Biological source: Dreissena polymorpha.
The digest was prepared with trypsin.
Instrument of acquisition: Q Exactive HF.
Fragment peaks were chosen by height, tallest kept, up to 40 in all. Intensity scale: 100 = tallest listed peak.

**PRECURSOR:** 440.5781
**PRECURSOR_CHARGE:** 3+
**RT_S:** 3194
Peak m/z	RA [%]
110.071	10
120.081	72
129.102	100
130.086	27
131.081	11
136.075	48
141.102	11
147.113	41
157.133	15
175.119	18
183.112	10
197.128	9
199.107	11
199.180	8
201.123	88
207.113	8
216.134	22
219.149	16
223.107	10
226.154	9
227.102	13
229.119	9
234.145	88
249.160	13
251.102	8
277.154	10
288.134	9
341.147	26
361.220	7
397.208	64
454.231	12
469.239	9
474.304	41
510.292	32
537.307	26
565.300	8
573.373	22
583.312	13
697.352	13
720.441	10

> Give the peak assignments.
- y1 +K, 147.113
- y2 +S, 234.145
- y3 +Y, 397.208
- y3++, 199.107
- y4 +L, 510.292
- b2 +DL, 229.119
- b5 +KPE, 583.312
- b6 +N, 697.352
- y1-H2O, 129.102
- y1-NH3, 130.086
- y2-H2O, 216.134
- y9-H2O++, 537.307
- b5-H2O, 565.300
- a2, 201.123
- internal YS-CO, 223.107
- internal KP, 226.154
- internal PE, 227.102
- internal LY-CO, 249.160
- internal YS, 251.102
- internal LY, 277.154
- internal PEN, 341.147
- internal PENL, 454.231
- internal KPEN, 469.239
- imm. Y, 136.075

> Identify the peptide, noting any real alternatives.
DLKPENLLYSK [very strong]

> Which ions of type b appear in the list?
b2, b5 and b6.

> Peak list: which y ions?
y1, y2, y3 and y4.